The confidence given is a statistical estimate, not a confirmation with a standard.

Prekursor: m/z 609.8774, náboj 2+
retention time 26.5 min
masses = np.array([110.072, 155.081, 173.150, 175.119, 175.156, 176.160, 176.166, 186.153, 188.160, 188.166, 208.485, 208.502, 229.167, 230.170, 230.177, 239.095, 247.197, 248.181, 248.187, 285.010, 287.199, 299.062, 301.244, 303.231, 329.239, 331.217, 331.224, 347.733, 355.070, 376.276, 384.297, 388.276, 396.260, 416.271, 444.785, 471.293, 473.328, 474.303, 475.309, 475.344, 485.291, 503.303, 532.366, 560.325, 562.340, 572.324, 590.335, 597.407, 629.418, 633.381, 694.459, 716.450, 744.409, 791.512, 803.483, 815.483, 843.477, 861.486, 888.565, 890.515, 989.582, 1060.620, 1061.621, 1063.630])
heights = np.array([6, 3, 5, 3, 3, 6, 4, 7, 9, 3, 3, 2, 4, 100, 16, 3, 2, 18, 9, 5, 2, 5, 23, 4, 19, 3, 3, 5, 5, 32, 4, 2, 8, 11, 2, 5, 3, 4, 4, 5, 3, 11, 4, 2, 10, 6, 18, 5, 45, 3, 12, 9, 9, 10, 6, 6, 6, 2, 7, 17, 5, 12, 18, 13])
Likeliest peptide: [TMT6plex]-VSSSPGVK[TMT6plex]
How sure: 99%
PTMs: a TMT 6/10/11-plex tag on the N-terminus and a TMT 6/10/11-plex tag on K8
Molecular formula: C48[13C]8H97N11[15N]2O16
Error: +1.4 ppm
Matched intensity: 58%
Cleavages seen: 7 of 7
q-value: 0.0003
Protein match: ETS-related transcription factor Elf-1 (ELF1, P32519)
Species: Homo sapiens
Order not fixed by the main ion series: none
Peak labels: 230.170: intact tag; 629.418: y(4); 376.276: y(1); 301.244: a(1); 329.239: b(1); 590.335: b(4); 890.515: y(7); 503.303: b(3); 416.271: b(2); 562.340: a(4); 744.409: b(6); 716.450: y(5); 572.324: b(4)-H2O; 815.483: a(7); 843.477: b(7); 803.483: y(6); 475.344: y(2); 532.366: y(3); 475.309: a(3); 485.291: b(3)-H2O; 388.276: a(2)

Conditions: The biological material was derived from Homo sapiens. Sample conditions: run type: fraction series; material: cells; fraction: 5. Digest: trypsin. Spectra were recorded on Q Exactive HF using HCD fragmentation.